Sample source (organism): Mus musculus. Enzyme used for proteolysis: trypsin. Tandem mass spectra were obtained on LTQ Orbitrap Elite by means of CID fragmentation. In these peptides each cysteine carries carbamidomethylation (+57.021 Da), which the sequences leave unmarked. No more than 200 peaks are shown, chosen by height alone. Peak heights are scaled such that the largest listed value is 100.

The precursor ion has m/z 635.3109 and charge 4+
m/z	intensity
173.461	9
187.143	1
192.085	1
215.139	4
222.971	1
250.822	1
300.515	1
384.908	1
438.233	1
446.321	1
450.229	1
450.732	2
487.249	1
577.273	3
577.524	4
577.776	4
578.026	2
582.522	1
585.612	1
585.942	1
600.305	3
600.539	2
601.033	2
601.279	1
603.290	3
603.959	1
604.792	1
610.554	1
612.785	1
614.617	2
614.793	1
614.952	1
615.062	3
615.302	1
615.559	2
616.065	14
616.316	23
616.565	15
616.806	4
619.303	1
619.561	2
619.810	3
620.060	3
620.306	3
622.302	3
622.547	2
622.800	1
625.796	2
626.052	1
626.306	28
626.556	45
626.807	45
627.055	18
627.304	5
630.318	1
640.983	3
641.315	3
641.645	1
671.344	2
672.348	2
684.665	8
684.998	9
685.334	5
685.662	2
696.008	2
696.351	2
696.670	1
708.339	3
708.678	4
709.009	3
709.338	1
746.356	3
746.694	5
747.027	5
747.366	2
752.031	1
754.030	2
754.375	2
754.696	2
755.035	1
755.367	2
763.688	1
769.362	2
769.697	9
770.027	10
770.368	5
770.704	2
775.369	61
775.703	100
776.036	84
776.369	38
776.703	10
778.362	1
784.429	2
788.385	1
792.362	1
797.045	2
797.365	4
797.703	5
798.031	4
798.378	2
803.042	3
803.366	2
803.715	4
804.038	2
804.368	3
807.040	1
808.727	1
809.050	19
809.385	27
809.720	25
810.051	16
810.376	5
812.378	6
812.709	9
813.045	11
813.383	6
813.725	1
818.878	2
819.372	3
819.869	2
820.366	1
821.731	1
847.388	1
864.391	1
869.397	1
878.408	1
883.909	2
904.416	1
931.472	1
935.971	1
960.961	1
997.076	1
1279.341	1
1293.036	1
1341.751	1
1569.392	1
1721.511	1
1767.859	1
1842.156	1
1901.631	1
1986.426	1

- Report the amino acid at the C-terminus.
  Lysine, written K.

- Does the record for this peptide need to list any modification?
  Yes, the peptide bears oxidation on M15.

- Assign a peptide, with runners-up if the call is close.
  ITSNAMINACRDFLM[Oxidation]LAQTHSK
Conf.: 0.95
Alternatives: none close

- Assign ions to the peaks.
  - 775.703: y20+++ M+1
- 776.036: y20+++ M+2
- 775.369: y20+++
- 776.369: y20+++ M+3
- 809.385: y21+++ M+1
- 809.720: y21+++ M+2
- 809.050: y21+++
- 810.051: y21+++ M+3
- 684.998: y17+++ M+1
- 684.665: y17+++
- 685.334: y17+++ M+2
- 746.694: y19+++ M+1
- 747.027: y19+++ M+2
- 215.139: b2
- 708.678: y18+++ M+1
- 746.356: y19+++
- 603.290: y15+++
- 641.315: y16+++ M+1
- 640.983: y16+++
- 600.305: y5
- 709.009: y18+++ M+2
- 708.339: y18+++
- 685.662: y17+++ M+3
- 671.344: y6
- 747.366: y19+++ M+3
- 784.429: y7
- 672.348: y6 M+1
- 709.338: y18+++ M+3
- 931.472: y8
- 869.397: b15-NH3++
- 960.961: y16++
- 641.645: y16+++ M+2
- 187.143: a2
- 487.249: b5

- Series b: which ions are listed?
  b2 and b5.

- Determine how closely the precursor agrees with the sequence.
  A theoretical m/z of 635.3120 puts the error at -1.7 ppm.

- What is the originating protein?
  Oxysterol-binding protein 1 (Osbp, Q3B7Z2), residues 265 to 286.

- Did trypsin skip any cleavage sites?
  Yes: after R11 (1 in all).